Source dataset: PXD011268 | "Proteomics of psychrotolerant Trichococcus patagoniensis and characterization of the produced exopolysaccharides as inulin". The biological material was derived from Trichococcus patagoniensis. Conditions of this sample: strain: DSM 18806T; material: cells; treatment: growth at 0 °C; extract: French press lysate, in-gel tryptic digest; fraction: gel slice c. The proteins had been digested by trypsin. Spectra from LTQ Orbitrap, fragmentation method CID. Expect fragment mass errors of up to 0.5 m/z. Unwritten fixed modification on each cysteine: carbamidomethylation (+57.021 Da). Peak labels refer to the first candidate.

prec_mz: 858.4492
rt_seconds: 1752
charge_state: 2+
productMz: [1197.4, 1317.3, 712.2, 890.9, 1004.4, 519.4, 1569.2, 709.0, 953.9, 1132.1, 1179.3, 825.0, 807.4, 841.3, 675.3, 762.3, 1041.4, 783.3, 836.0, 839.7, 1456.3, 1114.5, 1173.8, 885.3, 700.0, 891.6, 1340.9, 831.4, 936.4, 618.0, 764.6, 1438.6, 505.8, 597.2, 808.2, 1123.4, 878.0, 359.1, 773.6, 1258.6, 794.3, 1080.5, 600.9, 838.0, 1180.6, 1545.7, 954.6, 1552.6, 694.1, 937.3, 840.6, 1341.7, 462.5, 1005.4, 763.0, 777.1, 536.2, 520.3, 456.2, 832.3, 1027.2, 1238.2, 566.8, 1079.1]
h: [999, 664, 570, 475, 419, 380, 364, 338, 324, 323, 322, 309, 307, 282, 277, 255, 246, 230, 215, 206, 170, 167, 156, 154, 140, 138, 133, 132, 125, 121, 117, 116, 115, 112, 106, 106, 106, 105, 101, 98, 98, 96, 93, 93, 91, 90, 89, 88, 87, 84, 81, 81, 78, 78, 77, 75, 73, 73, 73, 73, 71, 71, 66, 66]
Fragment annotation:
519.4 → y5
618.0 → y6
675.3 → y7
762.3 → y8
890.9 → y9
1004.4 → y10
1132.1 → y11
566.8 → y11²⁺
1317.3 → y13
709.0 → y14²⁺
1545.7 → y15
456.2 → b5
712.2 → b7
1041.4 → b10
1197.4 → b12
1456.3 → b15
694.1 → b7-H2O
1179.3 → b12-H2O
1438.6 → b15-H2O
1552.6 → b16-NH3
520.3 → y5 13C
1005.4 → y10 13C
ID: GIEVGQQIESGVGSDIK, probability 99%
Modifications: none
Elemental formula: C72H122N20O28
Theoretical neutral mass: 1714.8737 Da
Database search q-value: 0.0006
Neutral mass: 1714.884 Da
Order not fixed by the main ion series: G1-I2, G13-D15, I16-K17